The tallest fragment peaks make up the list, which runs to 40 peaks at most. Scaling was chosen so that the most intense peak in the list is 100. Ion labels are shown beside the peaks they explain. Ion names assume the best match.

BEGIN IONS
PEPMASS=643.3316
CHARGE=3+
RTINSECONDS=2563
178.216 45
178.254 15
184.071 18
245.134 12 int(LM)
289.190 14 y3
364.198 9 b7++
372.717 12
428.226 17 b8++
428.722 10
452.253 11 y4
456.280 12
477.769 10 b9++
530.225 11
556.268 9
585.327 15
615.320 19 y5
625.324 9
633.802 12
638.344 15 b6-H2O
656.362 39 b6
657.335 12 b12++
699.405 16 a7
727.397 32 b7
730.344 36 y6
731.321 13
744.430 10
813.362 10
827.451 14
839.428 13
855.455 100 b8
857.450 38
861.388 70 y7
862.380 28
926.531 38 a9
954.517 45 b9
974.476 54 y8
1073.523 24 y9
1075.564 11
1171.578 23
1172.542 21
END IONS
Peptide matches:
#1 VMRPATAQVLMDYYAAK, near certain, 99%
Molecular formula: C86H138N22O24S2 | Calculated mass: 1926.9696 Da | Mass error: +1.8 ppm | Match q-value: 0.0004 | Precursor neutral mass: 1926.973 Da

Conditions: The sample was taken from Pyropia haitanensis. Sample details: material: thalli; treatment: desiccation to 5% relative water content. Digestion: trypsin. Acquisition: HCD on Orbitrap Fusion Lumos.